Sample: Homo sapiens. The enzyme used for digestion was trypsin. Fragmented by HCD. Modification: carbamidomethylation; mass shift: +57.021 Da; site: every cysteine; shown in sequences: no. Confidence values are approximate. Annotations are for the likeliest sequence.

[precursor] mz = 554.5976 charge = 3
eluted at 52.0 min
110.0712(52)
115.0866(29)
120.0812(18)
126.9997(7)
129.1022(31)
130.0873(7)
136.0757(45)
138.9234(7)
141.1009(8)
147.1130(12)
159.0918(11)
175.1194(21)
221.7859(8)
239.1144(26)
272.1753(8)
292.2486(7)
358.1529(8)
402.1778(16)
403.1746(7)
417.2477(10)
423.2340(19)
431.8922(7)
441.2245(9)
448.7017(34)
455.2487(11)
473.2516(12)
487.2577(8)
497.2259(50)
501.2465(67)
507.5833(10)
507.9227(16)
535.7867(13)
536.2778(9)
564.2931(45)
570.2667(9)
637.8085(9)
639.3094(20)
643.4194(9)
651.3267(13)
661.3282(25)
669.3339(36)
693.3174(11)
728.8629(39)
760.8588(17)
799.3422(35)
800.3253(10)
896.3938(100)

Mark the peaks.
110.0712 -> H immonium, 120.0812 -> F immonium, 136.0757 -> Y immonium, 175.1194 -> y1, 239.1144 -> b2, 402.1778 -> b3, 423.2340 -> y3, 448.7017 -> y7++, 473.2516 -> a4, 497.2259 -> y8++, 501.2465 -> b4, 639.3094 -> y5, 651.3267 -> b6-H2O, 669.3339 -> b6, 799.3422 -> y6, 896.3938 -> y7

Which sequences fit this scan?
{"HTYVPAPPCTDFTR": "99%"}

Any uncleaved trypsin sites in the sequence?
The peptide contains none.

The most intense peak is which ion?
m/z 896.3938 corresponds to y7, i.e. the last 7 residues (PCTDFTR), charge 1+.

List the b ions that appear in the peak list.
b2, b3, b4 and b6.